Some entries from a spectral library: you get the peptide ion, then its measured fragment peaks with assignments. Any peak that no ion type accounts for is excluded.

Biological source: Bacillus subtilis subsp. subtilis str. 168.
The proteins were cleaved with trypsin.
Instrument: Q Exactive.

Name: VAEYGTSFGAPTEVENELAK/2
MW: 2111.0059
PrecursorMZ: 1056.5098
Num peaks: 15
136.076 14 immonium Y
143.118 17 a2
147.114 12 y1
171.113 39 b2
201.088 12 internal AE
218.150 9 y2
300.157 27 b3
574.314 9 y5
703.355 18 y6
1129.577 100 y10
1200.604 19 y11
1257.646 76 y12
1404.677 22 y13
1491.721 16 y14
1649.814 11 y16
Confidence in the match: firm

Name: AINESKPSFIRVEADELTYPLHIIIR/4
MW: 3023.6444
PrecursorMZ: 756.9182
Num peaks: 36
102.055 5 immonium E
110.072 25 immonium H
120.081 20 immonium F
136.076 64 immonium Y
157.134 28 a2
173.092 5 internal EA-CO
175.119 12 y1
183.149 15 internal PL-CO
185.128 12 b2
187.071 6 internal AD
197.128 6 internal LT-H2O
199.181 14 internal II-CO
201.087 15 internal EA
201.123 9 internal VE-CO
211.144 11 internal PL
215.139 5 internal LT
216.134 6 internal SK
227.175 8 internal II
229.118 8 internal VE
244.092 15 internal NE
288.203 13 y2
299.171 8 b3
300.156 9 internal VEA
401.287 6 y3
428.215 6 b4
448.256 15 b12+++
514.373 15 y4
651.429 46 y5
764.517 7 y6
861.568 100 y7
1024.625 8 y8
1786.906 22 b16
1899.980 7 b17
1983.013 30 b18-H2O
2001.016 11 b18
2382.320 15 y20
Confidence in the match: firm

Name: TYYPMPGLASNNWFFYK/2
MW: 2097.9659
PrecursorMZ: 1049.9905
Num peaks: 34
104.054 4 immonium M
120.081 7 immonium F
129.103 9 y1-H2O
130.087 4 y1-NH3
136.076 44 immonium Y
147.113 9 y1
155.082 10 internal PG
159.092 2 immonium W
201.106 21 internal PM-CO
229.100 10 internal PM
233.129 10 internal YP-CO
237.124 49 a2
261.124 17 internal YP
265.119 49 b2
268.166 9 internal PGL
310.177 11 y2
339.204 6 internal PGLA
392.164 10 internal YPM
428.182 7 b3
457.245 7 y3
497.241 3 a4
525.238 5 b4
604.316 6 y4
904.437 4 y6
1018.489 2 y7
1105.517 12 y8
1176.554 14 y9
1289.621 2 y10
1346.646 7 y11
1425.679 4 y12-H2O
1443.708 100 y12
1574.751 7 y13
1671.789 7 y14
1672.804 9 y14 isotope
Confidence in the match: firm